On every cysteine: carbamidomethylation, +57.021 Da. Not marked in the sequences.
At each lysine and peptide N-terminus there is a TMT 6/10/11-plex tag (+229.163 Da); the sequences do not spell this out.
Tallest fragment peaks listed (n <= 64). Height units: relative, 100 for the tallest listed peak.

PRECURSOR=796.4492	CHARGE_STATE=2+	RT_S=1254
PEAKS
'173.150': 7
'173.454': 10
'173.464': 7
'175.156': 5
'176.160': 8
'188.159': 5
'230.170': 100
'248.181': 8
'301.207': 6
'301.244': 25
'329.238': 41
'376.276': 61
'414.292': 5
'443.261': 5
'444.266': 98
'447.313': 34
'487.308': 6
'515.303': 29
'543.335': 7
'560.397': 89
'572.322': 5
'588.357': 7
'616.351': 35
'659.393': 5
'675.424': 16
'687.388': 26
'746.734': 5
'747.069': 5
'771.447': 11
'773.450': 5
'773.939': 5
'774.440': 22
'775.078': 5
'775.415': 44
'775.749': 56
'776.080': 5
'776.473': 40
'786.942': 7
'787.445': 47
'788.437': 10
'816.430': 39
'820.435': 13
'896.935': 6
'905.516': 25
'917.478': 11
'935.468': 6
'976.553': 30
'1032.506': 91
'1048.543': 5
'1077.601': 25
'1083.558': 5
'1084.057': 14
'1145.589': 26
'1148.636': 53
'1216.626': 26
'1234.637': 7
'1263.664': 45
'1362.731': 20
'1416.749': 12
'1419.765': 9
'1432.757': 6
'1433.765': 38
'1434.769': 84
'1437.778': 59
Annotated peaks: [(376.276, "y(1) +K"), (447.313, "y(2) +A"), (560.397, "y(3) +L"), (675.424, "y(4) +D"), (776.473, "y(5) +T"), (905.516, "y(6) +E"), (976.553, "y(7) +A"), (1077.601, "y(8) +T"), (1148.636, "y(9) +A"), (1263.664, "y(10) +D"), (329.238, "b(1) +V"), (444.266, "b(2) +D"), (515.303, "b(3) +A"), (616.351, "b(4) +T"), (687.388, "b(5) +A"), (816.430, "b(6) +E"), (917.478, "b(7) +T"), (1032.506, "b(8) +D"), (1145.589, "b(9) +L"), (1216.626, "b(10) +A"), (301.244, "a(1)"), (487.308, "a(3)"), (588.357, "a(4)"), (659.393, "a(5)"), (788.437, "a(6)"), (787.445, "prec-H2O++"), (230.170, "tag ion")]
Plausible peptides:
#1 VDATAETDLAK (prob. 99%)
Calculated monoisotopic mass: 1590.8870 Da | Precursor mass error: -2.0 ppm | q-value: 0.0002 | Taxon: Homo sapiens | Precursor neutral mass: 1590.884 Da
Another precursor seems to contribute: ALELDSNNEK [z=2] - b(2) 414.292, b(3) 543.335, b(5) 771.447, y(5) 820.435, y(6) 935.468, y(7) 1048.543

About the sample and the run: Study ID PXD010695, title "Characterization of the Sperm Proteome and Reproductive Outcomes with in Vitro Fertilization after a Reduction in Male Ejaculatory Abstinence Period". Species sampled: Homo sapiens. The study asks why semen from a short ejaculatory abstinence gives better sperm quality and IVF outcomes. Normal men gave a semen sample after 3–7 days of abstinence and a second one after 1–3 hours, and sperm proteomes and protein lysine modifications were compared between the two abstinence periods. Sample details: material: sperm from semen; clinical group: normal. Enzymatic digestion was performed using trypsin. Which instrument and fragmentation? Orbitrap Fusion and HCD.